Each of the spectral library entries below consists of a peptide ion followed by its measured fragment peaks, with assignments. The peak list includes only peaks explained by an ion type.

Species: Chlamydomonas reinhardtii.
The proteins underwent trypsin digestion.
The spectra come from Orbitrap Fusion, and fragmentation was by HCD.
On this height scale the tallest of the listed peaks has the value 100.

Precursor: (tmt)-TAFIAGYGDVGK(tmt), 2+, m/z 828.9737
230.171	64.5 cleaved tag
303.223	12.6 a1
331.218	39.4 b1
374.261	10.8 a2
376.276	18.0 y1
384.247	3.9 b2-H2O
402.256	52.9 b2
433.298	43.1 y2
521.329	23.3 a3
532.367	80.3 y3
549.324	100.0 b3
634.415	18.3 a4
647.395	11.5 y4
662.409	77.1 b4
704.415	40.7 y5
733.445	46.8 b5
790.468	30.7 b6
819.971	23.4 prec-H2O^2+
867.478	21.4 y6
924.502	72.4 y7
953.529	19.6 b7
977.527	3.4 y8-H2O
995.538	96.2 y8
1010.555	7.2 b8
1108.626	40.6 y9
1125.581	51.0 b9
1224.653	12.4 b10
1255.688	26.4 y10
1326.732	22.4 y11
Posterior probability: 99%